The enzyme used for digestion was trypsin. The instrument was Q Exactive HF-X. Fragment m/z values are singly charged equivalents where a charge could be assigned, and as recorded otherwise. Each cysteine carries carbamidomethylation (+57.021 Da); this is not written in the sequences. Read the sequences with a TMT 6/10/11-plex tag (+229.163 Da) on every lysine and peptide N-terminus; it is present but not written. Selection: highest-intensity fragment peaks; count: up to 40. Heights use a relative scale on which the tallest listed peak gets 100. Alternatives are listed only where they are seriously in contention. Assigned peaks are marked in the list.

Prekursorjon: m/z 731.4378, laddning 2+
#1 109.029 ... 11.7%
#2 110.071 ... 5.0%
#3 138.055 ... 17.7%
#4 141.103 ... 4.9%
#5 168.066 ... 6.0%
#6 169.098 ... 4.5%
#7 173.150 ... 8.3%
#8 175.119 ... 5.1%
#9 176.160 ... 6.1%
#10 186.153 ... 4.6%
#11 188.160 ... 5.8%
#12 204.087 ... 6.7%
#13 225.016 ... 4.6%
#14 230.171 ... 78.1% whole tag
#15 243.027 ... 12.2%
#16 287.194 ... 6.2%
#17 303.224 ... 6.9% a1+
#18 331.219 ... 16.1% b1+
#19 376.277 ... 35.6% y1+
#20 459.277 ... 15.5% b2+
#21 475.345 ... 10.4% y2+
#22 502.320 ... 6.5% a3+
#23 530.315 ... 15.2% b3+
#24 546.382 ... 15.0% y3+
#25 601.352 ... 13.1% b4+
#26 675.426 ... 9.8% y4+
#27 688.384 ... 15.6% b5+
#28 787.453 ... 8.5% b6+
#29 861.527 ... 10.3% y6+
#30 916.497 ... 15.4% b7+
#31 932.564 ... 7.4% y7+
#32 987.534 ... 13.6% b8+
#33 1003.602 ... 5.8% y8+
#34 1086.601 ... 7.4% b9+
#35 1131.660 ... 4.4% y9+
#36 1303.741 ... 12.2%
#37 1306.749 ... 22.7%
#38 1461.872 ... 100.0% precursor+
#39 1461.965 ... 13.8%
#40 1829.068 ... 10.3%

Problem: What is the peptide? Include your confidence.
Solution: TQAASVEAVK
Assignment confidence: 99%

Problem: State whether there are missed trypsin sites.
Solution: Zero missed sites.

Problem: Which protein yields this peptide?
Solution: DNA polymerase delta subunit 2 (POLD2, P49005), residues 268 to 277.

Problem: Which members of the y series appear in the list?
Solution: y1, y2, y3, y4, y6, y7, y8 and y9.